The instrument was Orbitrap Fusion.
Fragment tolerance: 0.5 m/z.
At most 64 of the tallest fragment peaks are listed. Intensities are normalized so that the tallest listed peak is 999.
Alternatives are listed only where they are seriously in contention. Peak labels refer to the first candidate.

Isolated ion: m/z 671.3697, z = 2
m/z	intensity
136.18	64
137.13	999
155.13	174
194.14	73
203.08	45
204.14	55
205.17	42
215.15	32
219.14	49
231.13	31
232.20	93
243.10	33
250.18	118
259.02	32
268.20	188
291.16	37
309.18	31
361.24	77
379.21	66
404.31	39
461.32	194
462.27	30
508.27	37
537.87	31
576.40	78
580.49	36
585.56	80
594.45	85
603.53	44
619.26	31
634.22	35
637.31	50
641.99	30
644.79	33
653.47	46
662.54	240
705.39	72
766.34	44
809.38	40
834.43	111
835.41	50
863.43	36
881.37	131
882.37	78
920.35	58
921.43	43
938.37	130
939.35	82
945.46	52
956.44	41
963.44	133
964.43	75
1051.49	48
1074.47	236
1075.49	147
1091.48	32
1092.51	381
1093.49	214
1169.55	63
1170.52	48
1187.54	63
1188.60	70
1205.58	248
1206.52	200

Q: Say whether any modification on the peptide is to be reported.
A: Yes. Modification(s): a heavy SILAC label on K1, a heavy SILAC label on K9 and a heavy SILAC label on K11.

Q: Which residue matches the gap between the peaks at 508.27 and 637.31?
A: The spacing comes out at 129.04. That corresponds to glutamate (E), residue mass 129.04.

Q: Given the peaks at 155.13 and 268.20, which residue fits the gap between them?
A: Spacing 113.07 -> leucine or isoleucine (L/I), residue mass 113.08.

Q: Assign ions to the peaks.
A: 155.13: y1 +K[+8.0142] | 268.20: y2 +L | 404.31: y3 +K[+8.0142] | 461.32: y4 +G | 576.40: y5 +D | 705.39: y6 +E | 834.43: y7 +E | 963.44: y8 +E | 1092.51: y9 +E | 1205.58: y10 +L | 250.18: b2 +K[+8.0142]L | 379.21: b3 +E | 508.27: b4 +E | 637.31: b5 +E | 766.34: b6 +E | 881.37: b7 +D | 938.37: b8 +G | 1074.47: b9 +K[+8.0142] | 137.13: y1-H2O | 945.46: y8-H2O | 1188.60: y10-NH3 | 232.20: b2-H2O | 361.24: b3-H2O | 619.26: b5-H2O | 863.43: b7-H2O | 920.35: b8-H2O | 1169.55: b10-H2O | 594.45: b10^2 or y10-H2O^2 | 662.54: p-H2O^2 | 462.27: y4 isotope | 835.41: y7 isotope | 882.37: b7 isotope | 939.35: b8 isotope | 964.43: y8 isotope | 1093.49: y9 isotope | 1206.52: y10 isotope

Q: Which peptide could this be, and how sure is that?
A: K[+8.0142]LEEEEDGK[+8.0142]LK[+8.0142] - almost certain